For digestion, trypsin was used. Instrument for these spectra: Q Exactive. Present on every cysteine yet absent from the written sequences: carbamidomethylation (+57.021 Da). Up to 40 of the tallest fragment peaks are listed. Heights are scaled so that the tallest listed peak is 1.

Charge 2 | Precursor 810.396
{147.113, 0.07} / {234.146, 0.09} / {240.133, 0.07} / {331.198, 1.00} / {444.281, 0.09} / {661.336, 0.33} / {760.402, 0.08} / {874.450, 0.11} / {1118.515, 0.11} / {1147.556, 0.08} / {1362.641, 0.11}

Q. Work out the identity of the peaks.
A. y1 +K 147.113, y2 +S 234.146, y3 +P 331.198, y4 +I 444.281, y6 +GC 661.336, y7 +V 760.402, y8 +N 874.450, y10 +CL 1147.556, y13 +GGT 1362.641, b3-H2O 240.133

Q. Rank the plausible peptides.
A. {"GSLGGTCLNVGCIPSK": 0.99}

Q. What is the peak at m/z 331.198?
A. Assignment for m/z 331.198: y3, i.e. the last 3 residues (PSK), charge 1+.

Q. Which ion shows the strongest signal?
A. The peak at m/z 331.198 belongs to y3, i.e. the last 3 residues (PSK), charge 1+.